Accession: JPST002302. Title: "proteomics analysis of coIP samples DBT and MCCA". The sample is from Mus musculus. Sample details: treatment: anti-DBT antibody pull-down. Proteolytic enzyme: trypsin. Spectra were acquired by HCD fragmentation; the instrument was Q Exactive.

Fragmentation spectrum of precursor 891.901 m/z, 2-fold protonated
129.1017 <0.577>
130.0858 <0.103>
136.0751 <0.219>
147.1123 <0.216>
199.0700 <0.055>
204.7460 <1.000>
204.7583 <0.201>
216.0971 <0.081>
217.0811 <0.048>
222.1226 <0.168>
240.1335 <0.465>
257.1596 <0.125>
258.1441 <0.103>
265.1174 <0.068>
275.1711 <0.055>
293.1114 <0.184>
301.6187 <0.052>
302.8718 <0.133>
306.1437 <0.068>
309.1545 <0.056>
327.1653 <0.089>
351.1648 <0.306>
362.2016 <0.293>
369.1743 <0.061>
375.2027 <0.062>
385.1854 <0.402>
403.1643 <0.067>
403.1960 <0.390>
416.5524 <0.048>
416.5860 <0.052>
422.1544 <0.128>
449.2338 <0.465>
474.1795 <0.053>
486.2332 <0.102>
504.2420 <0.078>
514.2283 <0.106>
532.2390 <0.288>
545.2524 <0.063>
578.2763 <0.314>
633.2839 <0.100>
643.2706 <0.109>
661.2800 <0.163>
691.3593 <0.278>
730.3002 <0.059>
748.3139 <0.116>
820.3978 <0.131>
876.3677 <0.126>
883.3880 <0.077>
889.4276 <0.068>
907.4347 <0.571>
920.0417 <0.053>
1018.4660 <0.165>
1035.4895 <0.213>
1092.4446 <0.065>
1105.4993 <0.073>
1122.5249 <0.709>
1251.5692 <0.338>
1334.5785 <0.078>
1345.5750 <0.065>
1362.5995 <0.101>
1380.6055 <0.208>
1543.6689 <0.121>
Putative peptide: [Gln->pyro-Glu]-QKYEESQSELESSQK
Probability correct: 99%
Modified residues: cyclisation to pyroglutamate on the N-terminus; Elemental formula: C74H115N19O32; Cleavages seen: 13 of 14; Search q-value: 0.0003; Order taken from the database: Q1-K2
Peak identities: 129.1017 -> y1-18, 130.0858 -> y1-17, 136.0751 -> immonium Y, 147.1123 -> y1, 199.0700 -> internal-ES-18, 216.0971 -> internal-SQ, 217.0811 -> internal-ES, 222.1226 -> b2-18, 240.1335 -> b2, 257.1596 -> y2-18, 258.1441 -> y2-17, 265.1174 -> internal-YE-28, 275.1711 -> y2, 293.1114 -> internal-YE, 362.2016 -> y3, 375.2027 -> a3, 385.1854 -> b3-18, 403.1960 -> b3, 422.1544 -> internal-YEE, 449.2338 -> y4, 474.1795 -> internal-EESQ, 504.2420 -> a4, 514.2283 -> b4-18, 532.2390 -> b4, 578.2763 -> y5, 633.2839 -> a5, 643.2706 -> b5-18, 661.2800 -> b5, 691.3593 -> y6, 730.3002 -> b6-18, 748.3139 -> b6, 820.3978 -> y7, 876.3677 -> b7, 883.3880 -> precursor-17(2+), 889.4276 -> y8-18, 907.4347 -> y8, 1018.4660 -> y9-17, 1035.4895 -> y9, 1092.4446 -> b9, 1105.4993 -> y10-17, 1122.5249 -> y10, 1251.5692 -> y11, 1334.5785 -> b11, 1362.5995 -> y12-18, 1380.6055 -> y12, 1543.6689 -> y13